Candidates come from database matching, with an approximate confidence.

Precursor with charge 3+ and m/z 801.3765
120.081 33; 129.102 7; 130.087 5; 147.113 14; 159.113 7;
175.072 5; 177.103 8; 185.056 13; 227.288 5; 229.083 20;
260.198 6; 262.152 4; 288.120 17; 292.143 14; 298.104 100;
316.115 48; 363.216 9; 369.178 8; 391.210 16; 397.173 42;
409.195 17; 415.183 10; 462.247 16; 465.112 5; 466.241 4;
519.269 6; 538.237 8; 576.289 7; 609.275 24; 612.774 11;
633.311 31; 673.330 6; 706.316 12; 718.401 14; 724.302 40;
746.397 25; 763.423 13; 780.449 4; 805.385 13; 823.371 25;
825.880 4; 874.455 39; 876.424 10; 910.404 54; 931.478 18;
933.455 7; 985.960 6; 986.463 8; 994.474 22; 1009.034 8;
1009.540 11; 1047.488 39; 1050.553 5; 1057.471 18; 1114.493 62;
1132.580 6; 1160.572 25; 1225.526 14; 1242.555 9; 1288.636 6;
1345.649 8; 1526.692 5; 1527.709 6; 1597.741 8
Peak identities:
y1: 147.113
y2: 260.198
y3: 409.195
y4: 538.237
y5: 609.275
y6: 724.302
y7: 823.371
y8: 910.404
y9: 1057.471
y10: 1114.493
y11: 1242.555
y15: 1526.692
y16: 1597.741
y20^2: 994.474
b2: 229.083
b3: 316.115
b4: 415.183
b7: 706.316
b8: 805.385
b9: 876.424
b12: 1047.488
b13: 1160.572
b14: 1288.636
b15: 1345.649
b15^2: 673.330
y1-H2O: 129.102
y1-NH3: 130.087
y11-NH3: 1225.526
y11-H2O^2: 612.774
y20-NH3^2: 985.960
b3-H2O: 298.104
b4-H2O: 397.173
a3: 288.120
a13: 1132.580
int PGH: 292.143
int VPGH: 391.210
int PGHVA: 462.247
int DAEC(mmts): 465.112
int PGHVAG: 519.269
F immonium: 120.081
y20-NH3^2 isotope: 986.463
Proposed peptide: (ac)-ADSVPGHVAGGGLQGFSVDAEC(mmts)IK
Certainty: near certain
Mods: acetylation on the N-terminus and methylthio (MMTS) blocking on C22
Calculated monoisotopic mass: 2401.1042 Da
Error: +1.4 ppm
Matched intensity: 76%
Measured neutral mass: 2401.108 Da
Order taken from the database: A1-D2, P5-H7

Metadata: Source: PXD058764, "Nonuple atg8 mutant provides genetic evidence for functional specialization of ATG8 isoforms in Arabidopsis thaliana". The analysed material came from Arabidopsis thaliana. The study tests whether the nine ATG8 isoforms of Arabidopsis thaliana have specialised functions, using a nonuple atg8 mutant complemented with single isoforms. Proximity labelling proteomics (TurboID fused to ATG8A or ATG8H, with TurboID alone as control) in seedlings under nitrogen starvation or control medium identifies isoform-specific interactors. Sample details: strain: Col-0; material: seedlings, 7-day-old; extract: streptavidin pull-down of biotinylated proteins, on-bead trypsin digest. Digestion: trypsin. Recorded with HCD fragmentation (instrument: Orbitrap Exploris 480).